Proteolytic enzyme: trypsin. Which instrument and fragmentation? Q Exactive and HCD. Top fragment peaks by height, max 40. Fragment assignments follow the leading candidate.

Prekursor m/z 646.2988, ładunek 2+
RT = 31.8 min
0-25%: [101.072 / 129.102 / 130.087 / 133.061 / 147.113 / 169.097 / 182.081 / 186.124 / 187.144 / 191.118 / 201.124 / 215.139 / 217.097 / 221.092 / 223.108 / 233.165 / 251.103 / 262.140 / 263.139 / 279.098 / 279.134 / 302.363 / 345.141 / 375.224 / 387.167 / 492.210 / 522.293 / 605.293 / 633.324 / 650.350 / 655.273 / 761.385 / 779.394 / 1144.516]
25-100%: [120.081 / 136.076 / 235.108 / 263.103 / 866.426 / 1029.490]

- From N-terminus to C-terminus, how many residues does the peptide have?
  10 residues long.

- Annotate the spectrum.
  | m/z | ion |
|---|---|
| 147.113 | y_1 +K |
| 262.140 | y_2 +D |
| 375.224 | y_3 +L |
| 522.293 | y_4 +F |
| 650.350 | y_5 +Q |
| 779.394 | y_6 +E |
| 866.426 | y_7 +S |
| 1029.490 | y_8 +Y |
| 1144.516 | y_9 +D |
| 263.103 | b_2 +FD |
| 129.102 | y_1-H2O |
| 130.087 | y_1-NH3 |
| 633.324 | y_5-NH3 |
| 761.385 | y_6-H2O |
| 235.108 | a_2 |
| 223.108 | int(YS-CO) |
| 251.103 | int(YS) |
| 279.098 | int(DY) |
| 345.141 | int(SEQ) |
| 492.210 | int(SEQF) |
| 101.072 | imm(Q) |
| 120.081 | imm(F) |
| 136.076 | imm(Y) |

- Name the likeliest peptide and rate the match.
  {"FDYSEQFLDK": "99%"}

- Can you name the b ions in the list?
  b2.

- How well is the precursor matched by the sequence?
  The calculated value is m/z 646.2957, and the resulting error is +4.8 ppm.